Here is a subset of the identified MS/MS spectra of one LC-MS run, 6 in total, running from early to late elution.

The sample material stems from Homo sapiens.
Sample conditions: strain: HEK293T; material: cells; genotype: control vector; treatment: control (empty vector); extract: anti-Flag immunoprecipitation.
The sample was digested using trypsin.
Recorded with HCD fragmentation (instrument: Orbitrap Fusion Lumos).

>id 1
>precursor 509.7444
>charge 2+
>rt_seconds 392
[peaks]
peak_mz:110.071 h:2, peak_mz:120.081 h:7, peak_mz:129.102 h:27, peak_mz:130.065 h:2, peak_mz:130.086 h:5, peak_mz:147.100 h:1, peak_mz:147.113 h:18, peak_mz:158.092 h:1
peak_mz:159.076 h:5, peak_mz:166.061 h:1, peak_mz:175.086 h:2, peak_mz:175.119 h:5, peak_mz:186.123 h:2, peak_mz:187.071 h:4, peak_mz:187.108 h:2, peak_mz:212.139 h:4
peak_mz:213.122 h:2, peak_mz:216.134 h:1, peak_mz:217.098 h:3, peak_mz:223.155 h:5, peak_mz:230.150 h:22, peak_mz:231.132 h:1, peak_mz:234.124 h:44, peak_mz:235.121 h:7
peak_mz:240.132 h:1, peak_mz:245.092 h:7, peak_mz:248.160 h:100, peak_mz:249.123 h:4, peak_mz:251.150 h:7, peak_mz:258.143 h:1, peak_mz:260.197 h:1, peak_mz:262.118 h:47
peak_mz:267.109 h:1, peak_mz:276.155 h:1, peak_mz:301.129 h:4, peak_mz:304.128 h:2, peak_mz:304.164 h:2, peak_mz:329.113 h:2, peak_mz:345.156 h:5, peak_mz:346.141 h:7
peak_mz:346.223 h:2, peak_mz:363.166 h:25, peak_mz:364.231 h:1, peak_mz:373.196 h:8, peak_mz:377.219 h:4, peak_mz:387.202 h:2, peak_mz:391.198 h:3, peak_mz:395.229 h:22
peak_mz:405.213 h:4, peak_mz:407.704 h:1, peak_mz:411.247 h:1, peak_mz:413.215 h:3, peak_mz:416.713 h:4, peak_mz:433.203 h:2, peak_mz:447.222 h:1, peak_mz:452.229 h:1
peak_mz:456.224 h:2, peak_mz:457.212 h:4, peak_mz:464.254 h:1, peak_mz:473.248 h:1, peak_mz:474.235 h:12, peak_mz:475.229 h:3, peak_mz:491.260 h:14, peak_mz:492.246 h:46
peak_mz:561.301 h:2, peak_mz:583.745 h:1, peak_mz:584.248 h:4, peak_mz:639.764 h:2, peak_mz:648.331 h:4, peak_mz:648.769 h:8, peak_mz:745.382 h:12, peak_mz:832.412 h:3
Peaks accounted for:
y1 +R 175.119
y2 +E 304.164
y3 +E 433.203
y4 +K 561.301
y5 +S 648.331
y6 +P 745.382
y6++ 373.196
y7 +S 832.412
y7++ 416.713
y8++ +A 452.229
b2 +DA 187.071
y1-NH3 158.092
y7-H2O++ 407.704
a2 159.076
Ranking: {"DASPSKEER": 0.90}
Elemental formula: C40H67N13O18; Bond coverage: 8 of 8; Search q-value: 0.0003; Residues whose order the peaks leave open: none

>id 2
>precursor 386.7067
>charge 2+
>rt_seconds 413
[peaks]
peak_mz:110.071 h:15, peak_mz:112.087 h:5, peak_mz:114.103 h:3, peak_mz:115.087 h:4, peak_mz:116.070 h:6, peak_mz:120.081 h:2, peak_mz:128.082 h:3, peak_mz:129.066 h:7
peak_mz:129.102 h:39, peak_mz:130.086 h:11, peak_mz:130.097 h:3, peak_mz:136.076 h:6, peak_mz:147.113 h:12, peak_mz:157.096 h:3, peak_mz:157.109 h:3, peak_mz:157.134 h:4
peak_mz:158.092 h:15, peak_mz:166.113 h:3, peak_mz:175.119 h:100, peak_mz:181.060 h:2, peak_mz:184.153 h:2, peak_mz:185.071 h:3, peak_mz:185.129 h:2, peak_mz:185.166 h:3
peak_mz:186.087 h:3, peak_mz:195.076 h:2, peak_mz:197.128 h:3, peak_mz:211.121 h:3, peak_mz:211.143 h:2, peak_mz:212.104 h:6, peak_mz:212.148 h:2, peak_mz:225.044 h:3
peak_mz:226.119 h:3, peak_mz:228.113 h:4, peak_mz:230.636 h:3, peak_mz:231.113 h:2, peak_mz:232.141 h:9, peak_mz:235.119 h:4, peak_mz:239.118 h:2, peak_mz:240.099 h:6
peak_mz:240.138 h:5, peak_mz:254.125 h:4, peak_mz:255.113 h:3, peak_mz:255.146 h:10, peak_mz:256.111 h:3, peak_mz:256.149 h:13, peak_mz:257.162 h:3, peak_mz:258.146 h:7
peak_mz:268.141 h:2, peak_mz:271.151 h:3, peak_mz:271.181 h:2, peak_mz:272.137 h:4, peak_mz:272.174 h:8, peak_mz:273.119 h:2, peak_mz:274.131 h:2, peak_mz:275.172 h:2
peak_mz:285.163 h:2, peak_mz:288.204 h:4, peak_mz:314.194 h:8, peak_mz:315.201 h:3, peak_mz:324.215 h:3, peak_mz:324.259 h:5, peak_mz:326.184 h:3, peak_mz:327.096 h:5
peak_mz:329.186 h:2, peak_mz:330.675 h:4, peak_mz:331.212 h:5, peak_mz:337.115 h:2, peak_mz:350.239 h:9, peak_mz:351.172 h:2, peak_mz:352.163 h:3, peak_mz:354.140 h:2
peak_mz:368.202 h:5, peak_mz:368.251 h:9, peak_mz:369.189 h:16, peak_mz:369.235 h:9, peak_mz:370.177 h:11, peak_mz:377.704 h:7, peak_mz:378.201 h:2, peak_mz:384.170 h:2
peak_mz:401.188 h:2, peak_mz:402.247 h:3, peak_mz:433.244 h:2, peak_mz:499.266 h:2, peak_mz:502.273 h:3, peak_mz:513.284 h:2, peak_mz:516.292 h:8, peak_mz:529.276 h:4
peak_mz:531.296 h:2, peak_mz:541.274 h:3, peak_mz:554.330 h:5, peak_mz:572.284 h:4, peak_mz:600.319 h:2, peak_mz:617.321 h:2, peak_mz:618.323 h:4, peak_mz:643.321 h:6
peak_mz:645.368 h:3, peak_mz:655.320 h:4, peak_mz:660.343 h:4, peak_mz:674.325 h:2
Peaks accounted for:
y1 +R 175.119
y2 +G 232.141
y3 +V 331.212
y4 +A 402.247
y5 +N 516.292
b5 541.274
y1-H2O 157.109
y1-NH3 158.092
y5-NH3 499.266
b2-H2O 239.118
b2-NH3 240.099
b3-NH3 354.140
p-H2O++ 377.704
imm(R-NH3) 112.087
Ranking: {"QQNAVGR": 0.95}
Elemental formula: C30H53N13O11; Bond coverage: 5 of 6; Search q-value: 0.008; Residues whose order the peaks leave open: none

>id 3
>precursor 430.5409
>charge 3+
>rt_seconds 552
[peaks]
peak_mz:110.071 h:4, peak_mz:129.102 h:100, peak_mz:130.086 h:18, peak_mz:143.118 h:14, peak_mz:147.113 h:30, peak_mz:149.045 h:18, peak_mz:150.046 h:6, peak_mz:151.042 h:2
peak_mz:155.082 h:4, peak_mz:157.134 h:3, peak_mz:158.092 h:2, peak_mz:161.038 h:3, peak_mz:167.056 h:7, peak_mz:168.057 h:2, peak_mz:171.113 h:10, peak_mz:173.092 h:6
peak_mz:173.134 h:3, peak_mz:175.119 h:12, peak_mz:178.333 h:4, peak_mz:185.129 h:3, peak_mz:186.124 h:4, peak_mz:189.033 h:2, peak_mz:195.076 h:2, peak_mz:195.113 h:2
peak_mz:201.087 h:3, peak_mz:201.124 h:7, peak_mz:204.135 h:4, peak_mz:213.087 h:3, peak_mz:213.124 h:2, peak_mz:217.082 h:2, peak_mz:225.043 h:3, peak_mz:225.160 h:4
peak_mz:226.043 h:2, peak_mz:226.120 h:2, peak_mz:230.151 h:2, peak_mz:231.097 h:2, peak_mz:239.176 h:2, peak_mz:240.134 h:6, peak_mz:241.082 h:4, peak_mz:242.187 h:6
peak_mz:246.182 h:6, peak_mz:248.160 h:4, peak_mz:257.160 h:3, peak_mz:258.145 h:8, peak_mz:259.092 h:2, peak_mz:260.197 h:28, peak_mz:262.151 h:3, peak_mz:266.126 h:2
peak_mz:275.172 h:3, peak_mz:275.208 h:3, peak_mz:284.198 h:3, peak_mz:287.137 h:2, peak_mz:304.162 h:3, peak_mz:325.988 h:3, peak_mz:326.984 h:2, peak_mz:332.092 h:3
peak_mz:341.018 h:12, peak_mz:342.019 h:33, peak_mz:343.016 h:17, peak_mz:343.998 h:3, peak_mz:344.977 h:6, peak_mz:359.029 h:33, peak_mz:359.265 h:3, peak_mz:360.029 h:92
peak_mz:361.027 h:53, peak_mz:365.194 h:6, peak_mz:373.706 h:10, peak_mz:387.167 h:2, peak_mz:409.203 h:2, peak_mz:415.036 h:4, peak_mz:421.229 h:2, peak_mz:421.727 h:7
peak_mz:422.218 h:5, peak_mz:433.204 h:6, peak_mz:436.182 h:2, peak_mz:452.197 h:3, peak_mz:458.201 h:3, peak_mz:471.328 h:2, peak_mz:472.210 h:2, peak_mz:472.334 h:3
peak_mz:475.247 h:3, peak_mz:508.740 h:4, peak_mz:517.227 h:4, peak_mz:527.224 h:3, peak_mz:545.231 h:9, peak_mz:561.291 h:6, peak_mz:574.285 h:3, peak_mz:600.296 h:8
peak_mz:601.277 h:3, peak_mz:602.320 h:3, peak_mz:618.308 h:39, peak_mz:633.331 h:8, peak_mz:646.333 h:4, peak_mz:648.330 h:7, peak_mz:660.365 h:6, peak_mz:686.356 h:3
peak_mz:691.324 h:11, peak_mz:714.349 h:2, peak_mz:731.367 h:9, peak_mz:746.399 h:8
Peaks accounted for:
y1 +R 175.119
y2 +E 304.162
y3 +E 433.204
y5 +SK 648.330
b3 +DRD 387.167
b4 +A 458.201
b5 +S 545.231
y1-NH3 158.092
y2-NH3 287.137
b5-H2O 527.224
Ranking: {"DRDASPSKEER": 0.90}
Elemental formula: C50H84N18O22; Bond coverage: 7 of 10; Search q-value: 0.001; Residues whose order the peaks leave open: D1-D3, S7-K8

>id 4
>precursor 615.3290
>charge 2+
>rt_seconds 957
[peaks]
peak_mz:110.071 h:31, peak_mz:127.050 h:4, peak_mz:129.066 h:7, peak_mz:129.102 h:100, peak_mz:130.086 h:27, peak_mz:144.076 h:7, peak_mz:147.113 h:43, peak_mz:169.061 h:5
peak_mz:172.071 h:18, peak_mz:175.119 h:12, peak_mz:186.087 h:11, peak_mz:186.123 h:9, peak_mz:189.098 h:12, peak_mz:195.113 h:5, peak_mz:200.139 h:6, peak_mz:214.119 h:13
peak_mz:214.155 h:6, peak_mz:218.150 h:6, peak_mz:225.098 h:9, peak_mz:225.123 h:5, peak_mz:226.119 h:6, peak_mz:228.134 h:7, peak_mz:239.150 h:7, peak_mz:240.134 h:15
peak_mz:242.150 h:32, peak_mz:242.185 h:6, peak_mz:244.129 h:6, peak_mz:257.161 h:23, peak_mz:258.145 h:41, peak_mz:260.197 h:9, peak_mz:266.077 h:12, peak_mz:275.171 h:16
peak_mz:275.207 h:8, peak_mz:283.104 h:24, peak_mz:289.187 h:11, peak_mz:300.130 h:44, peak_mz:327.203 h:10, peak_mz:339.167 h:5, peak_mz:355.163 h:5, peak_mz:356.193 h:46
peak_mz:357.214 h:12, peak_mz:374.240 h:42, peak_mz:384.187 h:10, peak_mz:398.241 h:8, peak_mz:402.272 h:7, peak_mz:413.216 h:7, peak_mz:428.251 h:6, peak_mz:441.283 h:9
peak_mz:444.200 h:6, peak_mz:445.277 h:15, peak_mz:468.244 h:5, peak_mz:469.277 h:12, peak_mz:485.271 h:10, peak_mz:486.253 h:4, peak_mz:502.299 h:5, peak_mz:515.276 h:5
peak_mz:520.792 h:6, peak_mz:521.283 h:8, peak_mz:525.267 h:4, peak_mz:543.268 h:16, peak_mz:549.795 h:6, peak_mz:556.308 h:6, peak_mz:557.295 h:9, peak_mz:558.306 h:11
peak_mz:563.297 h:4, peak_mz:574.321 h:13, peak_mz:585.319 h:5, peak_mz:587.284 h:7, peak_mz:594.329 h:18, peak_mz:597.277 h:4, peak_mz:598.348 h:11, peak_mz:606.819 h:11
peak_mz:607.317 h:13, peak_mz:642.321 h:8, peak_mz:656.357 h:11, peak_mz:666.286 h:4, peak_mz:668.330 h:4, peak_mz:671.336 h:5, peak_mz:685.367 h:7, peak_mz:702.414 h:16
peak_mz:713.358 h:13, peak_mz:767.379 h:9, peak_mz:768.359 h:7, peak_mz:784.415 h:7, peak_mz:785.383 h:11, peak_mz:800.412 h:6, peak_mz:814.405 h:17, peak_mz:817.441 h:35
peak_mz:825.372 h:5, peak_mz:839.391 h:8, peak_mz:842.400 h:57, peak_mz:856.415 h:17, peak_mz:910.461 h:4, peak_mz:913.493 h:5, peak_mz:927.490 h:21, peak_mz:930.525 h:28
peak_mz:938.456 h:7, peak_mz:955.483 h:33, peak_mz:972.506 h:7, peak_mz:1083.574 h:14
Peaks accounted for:
y1 +K 147.113
y2 +Q 275.171
y3 +V 374.240
y4 +A 445.277
y5 +E 574.321
y6 +K 702.414
y7 +D 817.441
y8 +I 930.525
y10++ +GQ 558.306
b2 +NG 172.071
b3 +Q 300.130
b4 +I 413.216
b7 +DKE 785.383
b8 +A 856.415
b9 +V 955.483
y1-H2O 129.102
y1-NH3 130.086
y2-H2O 257.161
y2-NH3 258.145
y3-NH3 357.214
y4-NH3 428.251
y5-H2O 556.308
y5-NH3 557.295
y7-NH3 800.412
y8-NH3 913.493
y9-H2O++ 520.792
y9-NH3++ 521.283
y10-NH3++ 549.795
b3-NH3 283.104
b7-NH3 768.359
b7-H2O++ 384.187
b8-NH3 839.391
b9-NH3 938.456
a2 144.076
a9 927.490
p-NH3++ 606.819
int GQ 186.087
int VQ-CO 200.139
int QI-CO 214.155
int VQ 228.134
int QI 242.150
int DK 244.129
int QIDK 485.271
int IDKE 486.253
p-NH3++ iso1 607.317
Ranking: {"NGQIDKEAVQK": 0.99}
Elemental formula: C51H88N16O19; Bond coverage: 10 of 10; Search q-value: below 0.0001; Residues whose order the peaks leave open: none

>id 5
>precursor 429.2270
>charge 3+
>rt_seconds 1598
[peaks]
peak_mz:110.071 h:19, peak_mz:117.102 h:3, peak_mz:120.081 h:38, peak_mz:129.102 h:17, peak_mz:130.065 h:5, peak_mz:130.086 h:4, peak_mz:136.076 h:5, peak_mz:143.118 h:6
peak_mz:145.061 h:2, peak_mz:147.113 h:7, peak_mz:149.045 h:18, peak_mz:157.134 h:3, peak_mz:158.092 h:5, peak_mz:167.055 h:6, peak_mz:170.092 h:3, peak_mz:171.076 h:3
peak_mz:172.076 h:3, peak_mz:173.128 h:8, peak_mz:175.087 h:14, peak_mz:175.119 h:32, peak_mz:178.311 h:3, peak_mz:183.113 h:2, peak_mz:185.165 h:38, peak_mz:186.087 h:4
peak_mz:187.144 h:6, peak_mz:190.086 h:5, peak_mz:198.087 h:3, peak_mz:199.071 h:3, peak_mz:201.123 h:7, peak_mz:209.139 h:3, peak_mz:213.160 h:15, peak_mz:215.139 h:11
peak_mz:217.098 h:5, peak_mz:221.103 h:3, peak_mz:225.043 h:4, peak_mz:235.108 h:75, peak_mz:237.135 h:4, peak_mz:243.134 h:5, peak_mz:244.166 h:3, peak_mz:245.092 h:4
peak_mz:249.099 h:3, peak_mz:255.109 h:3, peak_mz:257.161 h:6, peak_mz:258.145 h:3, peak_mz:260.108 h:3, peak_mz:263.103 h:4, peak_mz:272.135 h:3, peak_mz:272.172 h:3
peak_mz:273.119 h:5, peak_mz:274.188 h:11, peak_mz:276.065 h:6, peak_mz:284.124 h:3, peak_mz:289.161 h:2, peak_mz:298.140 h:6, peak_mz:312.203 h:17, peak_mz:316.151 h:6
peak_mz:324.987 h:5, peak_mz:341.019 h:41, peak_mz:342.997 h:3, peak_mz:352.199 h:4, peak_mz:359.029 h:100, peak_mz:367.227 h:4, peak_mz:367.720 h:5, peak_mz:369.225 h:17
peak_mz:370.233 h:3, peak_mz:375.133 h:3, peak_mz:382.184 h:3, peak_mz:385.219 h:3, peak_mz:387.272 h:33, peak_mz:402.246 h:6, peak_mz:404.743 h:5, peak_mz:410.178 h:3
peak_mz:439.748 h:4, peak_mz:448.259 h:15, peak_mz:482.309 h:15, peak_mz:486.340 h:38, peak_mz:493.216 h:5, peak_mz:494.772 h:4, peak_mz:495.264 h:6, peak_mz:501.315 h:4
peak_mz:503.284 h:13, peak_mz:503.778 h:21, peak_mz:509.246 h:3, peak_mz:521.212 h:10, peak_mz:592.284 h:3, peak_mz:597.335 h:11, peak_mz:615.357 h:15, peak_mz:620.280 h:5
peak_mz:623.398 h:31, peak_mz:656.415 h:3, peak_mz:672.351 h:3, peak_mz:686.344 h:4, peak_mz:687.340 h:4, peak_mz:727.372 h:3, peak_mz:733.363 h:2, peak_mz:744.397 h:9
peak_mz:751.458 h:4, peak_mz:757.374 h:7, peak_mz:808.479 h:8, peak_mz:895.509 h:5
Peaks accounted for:
y1 +R 175.119
y2 +V 274.188
y3 +I 387.272
y4 +V 486.340
y5 +H 623.398
y5++ 312.203
y6 +Q 751.458
y7 +G 808.479
y7++ 404.743
y8 +S 895.509
y8++ 448.259
b2 +DF 263.103
y1-NH3 158.092
y2-NH3 257.161
y6-NH3++ 367.720
y8-NH3++ 439.748
y9-H2O++ 503.284
y9-NH3++ 503.778
b2-H2O 245.092
a2 235.108
int QSG-H2O 255.109
int QSG 273.119
int SGQH 410.178
imm(H) 110.071
imm(F) 120.081
Ranking: {"DFQSGQHVIVR": 0.99}
Elemental formula: C56H88N18O17; Bond coverage: 9 of 10; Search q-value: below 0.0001; Residues whose order the peaks leave open: D1-F2

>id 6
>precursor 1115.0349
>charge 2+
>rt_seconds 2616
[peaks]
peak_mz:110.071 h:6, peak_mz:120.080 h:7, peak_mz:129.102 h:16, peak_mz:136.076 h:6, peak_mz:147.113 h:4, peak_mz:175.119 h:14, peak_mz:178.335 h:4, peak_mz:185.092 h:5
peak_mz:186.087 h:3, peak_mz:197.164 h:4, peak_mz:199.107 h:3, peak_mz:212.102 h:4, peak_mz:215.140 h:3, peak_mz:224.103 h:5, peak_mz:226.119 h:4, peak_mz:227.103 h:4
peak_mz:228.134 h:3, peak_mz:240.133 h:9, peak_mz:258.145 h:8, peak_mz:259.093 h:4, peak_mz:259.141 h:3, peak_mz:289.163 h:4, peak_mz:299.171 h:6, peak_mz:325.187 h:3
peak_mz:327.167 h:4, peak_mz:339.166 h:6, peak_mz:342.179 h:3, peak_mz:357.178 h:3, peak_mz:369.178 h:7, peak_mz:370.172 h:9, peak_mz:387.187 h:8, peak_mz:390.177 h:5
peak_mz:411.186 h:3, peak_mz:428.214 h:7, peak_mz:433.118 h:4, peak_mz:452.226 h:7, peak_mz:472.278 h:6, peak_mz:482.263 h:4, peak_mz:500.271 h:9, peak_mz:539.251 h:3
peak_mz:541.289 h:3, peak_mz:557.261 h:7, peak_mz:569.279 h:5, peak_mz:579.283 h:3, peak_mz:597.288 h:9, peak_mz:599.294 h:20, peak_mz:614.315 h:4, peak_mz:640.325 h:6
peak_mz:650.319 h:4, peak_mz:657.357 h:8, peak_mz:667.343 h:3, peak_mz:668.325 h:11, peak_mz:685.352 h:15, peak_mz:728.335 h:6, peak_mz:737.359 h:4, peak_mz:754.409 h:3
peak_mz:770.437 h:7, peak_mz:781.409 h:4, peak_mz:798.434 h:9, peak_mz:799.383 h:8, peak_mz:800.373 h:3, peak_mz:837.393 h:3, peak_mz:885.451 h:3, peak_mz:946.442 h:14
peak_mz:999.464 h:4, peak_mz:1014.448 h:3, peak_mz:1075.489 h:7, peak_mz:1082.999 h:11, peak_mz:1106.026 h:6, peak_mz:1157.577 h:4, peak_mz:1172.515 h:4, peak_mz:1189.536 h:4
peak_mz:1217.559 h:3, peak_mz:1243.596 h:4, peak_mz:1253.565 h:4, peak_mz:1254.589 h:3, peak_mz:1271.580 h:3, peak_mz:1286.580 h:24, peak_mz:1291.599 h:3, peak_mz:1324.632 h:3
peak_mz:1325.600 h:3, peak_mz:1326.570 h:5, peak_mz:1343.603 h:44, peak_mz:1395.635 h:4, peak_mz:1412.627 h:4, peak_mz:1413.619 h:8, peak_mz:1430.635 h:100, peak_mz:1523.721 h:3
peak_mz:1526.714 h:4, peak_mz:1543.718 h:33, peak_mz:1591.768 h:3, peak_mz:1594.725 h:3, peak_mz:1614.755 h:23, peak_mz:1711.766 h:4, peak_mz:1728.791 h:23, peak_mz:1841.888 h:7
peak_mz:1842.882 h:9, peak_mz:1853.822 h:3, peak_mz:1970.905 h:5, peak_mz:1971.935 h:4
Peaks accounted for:
y1 +R 175.119
y2 +N 289.163
y3 +Y 452.226
y4 +F 599.294
y5 +E 728.335
y7 +FA 946.442
y8 +E 1075.489
y9 +N 1189.536
y10 +P 1286.580
y11 +G 1343.603
y12 +S 1430.635
y13 +I 1543.718
y14 +A 1614.755
y15 +N 1728.791
y16 +L 1841.888
b2 +KE 258.145
b3 +E 387.187
b4 +L 500.271
b5 +N 614.315
b6 +A 685.352
b7 +I 798.434
y11-H2O 1325.600
y11-NH3 1326.570
y12-H2O 1412.627
y12-NH3 1413.619
y15-NH3 1711.766
b2-H2O 240.133
b3-H2O 369.178
b4-H2O 482.263
b5-NH3 597.288
b6-H2O 667.343
b6-NH3 668.325
b7-NH3 781.409
a4 472.278
a6 657.357
a7 770.437
p-NH3++ 1106.026
int NA 186.087
int PN 212.102
int LN 228.134
int EE 259.093
int LNA 299.171
int ELN-H2O 339.166
int ELN 357.178
int ELNA 428.214
imm(F) 120.080
imm(Y) 136.076
y16 iso1 1842.882
Ranking: {"KEELNAISGPNEFAEFYNR with an M+1 precursor": 0.90}
Elemental formula: C99H146N26O33; Bond coverage: 16 of 18; Residues whose order the peaks leave open: K1-E2, F13-A14